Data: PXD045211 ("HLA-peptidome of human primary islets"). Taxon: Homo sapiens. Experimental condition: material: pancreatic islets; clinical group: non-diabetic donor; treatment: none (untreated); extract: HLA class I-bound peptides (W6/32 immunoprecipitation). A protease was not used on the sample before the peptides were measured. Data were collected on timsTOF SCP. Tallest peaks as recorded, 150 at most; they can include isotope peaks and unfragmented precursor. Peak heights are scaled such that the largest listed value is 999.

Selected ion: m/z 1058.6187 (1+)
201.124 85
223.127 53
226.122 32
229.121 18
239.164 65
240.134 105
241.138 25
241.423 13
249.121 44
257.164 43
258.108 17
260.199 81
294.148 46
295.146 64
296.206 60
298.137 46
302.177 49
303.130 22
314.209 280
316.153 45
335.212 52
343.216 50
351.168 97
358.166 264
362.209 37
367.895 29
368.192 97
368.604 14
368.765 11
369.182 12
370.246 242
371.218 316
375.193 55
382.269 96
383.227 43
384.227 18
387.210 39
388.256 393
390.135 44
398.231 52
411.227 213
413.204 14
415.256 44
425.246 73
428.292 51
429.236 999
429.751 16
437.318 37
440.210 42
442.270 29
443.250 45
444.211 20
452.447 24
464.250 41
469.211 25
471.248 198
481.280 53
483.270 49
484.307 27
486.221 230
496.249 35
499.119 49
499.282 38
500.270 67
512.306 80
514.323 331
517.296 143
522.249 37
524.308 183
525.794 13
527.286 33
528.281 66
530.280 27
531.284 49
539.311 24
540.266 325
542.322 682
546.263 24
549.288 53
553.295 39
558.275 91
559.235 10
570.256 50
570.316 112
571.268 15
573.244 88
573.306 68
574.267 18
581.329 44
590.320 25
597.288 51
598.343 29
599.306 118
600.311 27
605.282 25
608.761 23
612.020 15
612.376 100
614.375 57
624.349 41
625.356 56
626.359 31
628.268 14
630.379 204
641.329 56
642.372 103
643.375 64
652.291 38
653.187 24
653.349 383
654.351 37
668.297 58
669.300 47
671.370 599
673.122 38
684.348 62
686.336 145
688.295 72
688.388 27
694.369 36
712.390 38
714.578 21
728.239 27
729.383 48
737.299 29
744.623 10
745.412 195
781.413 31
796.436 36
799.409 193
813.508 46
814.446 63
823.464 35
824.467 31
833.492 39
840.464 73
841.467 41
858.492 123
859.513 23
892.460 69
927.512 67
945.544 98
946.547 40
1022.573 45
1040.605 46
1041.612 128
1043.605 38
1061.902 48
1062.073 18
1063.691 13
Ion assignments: 260.20 y2 +KL | 388.26 y3 +Q | 517.30 y4 +E | 630.38 y5 +L | 745.41 y6 +D | 858.49 y7 +L | 201.12 b2 +SL | 314.21 b3 +L | 429.24 b4 +D | 542.32 b5 +L | 671.37 b6 +E | 799.41 b7 +Q | 927.51 b8 +K | 370.25 y3-H2O | 499.28 y4-H2O | 500.27 y4-NH3 | 612.38 y5-H2O | 840.46 y7-H2O | 411.23 b4-H2O | 524.31 b5-H2O | 653.35 b6-H2O | 781.41 b7-H2O | 514.32 a5 | 643.38 a6 | 1040.61 precursor-H2O | 1041.61 precursor-NH3 | 229.12 int. LD | 257.16 int. QK | 258.11 int. EQ | 358.17 int. DLE | 471.25 int. LDLE | 486.22 int. DLEQ | 654.35 b6-H2O iso1 | 841.47 y7-H2O iso1
Leading candidate: SLLDLEQKL (confidence 99%)
PTMs: none
Source protein: Peroxisomal biogenesis factor 3 (PEX3, P56589)
Location: 201-209
Residues the ladder does not order: S1-L2